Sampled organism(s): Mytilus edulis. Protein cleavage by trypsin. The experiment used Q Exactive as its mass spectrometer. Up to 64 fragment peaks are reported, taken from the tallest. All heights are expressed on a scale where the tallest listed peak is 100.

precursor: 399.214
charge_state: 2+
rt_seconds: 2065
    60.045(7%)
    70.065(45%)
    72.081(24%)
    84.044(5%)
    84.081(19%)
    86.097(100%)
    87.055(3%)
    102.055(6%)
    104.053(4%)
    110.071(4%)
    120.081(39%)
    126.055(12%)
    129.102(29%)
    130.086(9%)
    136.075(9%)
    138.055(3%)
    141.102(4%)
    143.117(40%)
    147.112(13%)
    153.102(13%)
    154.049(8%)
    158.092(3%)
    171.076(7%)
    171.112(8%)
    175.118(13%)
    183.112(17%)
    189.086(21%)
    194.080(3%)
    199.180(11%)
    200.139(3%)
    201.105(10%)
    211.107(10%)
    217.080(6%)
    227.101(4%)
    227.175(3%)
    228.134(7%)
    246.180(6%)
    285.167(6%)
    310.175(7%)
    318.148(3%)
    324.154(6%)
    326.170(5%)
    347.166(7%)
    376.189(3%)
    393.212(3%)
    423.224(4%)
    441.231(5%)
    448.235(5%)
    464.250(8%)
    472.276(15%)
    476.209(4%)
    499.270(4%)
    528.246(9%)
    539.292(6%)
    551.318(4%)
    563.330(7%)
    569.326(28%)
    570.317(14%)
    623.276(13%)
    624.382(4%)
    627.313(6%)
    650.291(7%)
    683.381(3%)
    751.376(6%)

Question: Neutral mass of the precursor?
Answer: Taking the proton mass 1.00728 off the m/z and then multiplying by 2 gives 796.413 Da.

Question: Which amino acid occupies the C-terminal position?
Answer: It is lysine (K).

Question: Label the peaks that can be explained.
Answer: 72.08 -> imm(V) | 84.08 -> imm(K-NH3) | 86.10 -> imm(L/I) | 104.05 -> imm(M) | 129.10 -> y1-H2O+ | 130.09 -> y1-NH3+ | 136.08 -> imm(Y) | 143.12 -> a2+ | 147.11 -> y1+ | 153.10 -> b2-H2O+ | 171.11 -> b2+ | 310.18 -> y2+ | 318.15 -> int. VAM(ox) | 393.21 -> y3-CH4SO+ | 464.25 -> y4-CH4SO+ | 528.25 -> y4+ | 627.31 -> y5+

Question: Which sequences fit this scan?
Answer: GLVAM(ox)YK (95%)

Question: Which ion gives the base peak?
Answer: m/z 86.097 is labelled imm(L/I), which refers to the immonium ion of leucine or isoleucine.

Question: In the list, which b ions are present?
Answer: b2.

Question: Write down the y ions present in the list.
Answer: y1, y2, y4 and y5.

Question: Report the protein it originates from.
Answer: NADH dehydrogenase [ubiquinone] 1 beta subcomplex subunit 10 (MEDL_31146, A0A8S3SAQ3), residues 15 to 21.